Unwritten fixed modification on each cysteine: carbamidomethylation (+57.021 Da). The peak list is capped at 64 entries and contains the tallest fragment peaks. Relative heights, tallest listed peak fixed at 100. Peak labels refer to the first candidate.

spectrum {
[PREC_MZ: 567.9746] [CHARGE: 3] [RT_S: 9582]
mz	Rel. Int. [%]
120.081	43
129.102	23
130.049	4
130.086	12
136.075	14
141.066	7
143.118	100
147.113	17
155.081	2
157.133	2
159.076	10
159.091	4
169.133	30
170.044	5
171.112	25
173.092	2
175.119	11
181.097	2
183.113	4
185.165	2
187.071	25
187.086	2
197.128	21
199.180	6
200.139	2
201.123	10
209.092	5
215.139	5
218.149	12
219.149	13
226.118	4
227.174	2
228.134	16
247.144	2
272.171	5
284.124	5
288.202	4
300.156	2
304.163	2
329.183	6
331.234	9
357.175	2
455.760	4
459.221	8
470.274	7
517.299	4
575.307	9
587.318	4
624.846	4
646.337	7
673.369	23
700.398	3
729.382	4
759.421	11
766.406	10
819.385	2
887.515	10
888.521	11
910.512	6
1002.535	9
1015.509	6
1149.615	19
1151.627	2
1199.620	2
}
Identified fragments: 147.113 -> y1 +K, 218.149 -> y2 +A, 331.234 -> y3 +L, 517.299 -> y5 +AD, 646.337 -> y6 +E, 759.421 -> y7 +L, 887.515 -> y8 +K, 1002.535 -> y9 +D, 1149.615 -> y10 +F, 575.307 -> y10^2, 624.846 -> y11^2 +V, 673.369 -> y12^2 +P, 766.406 -> y14^2 +GE, 171.112 -> b2 +GL, 228.134 -> b3 +G, 357.175 -> b4 +E, 129.102 -> y1-H2O, 130.086 -> y1-NH3, 201.123 -> y2-NH3, 729.382 -> y13-NH3^2, 143.118 -> a2, 200.139 -> a3, 329.183 -> a4, 159.076 -> internal-GE-CO, 169.133 -> internal-PV-CO, 187.071 -> internal-GE, 197.128 -> internal-PV, 219.149 -> internal-VF-CO, 247.144 -> internal-VF, 284.124 -> internal-GEP, 300.156 -> internal-LGE, 459.221 -> internal-PVFD, 587.318 -> internal-PVFDK, 700.398 -> internal-PVFDKL, 120.081 -> F immonium
Proposed peptides:
1. GLGEPVFDKLEADLAK, probability 95%
2. GLGEPVFDKLEADIAK, probability 5%
Mass alone cannot separate the I and L versions.
Calculated monoisotopic mass: 1700.8985 Da | Precursor mass error: +2.0 ppm | Cleavages seen: 13 of 15

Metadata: For digestion, trypsin was used. Mass spectrometer: Q Exactive. Fragmentation method: HCD.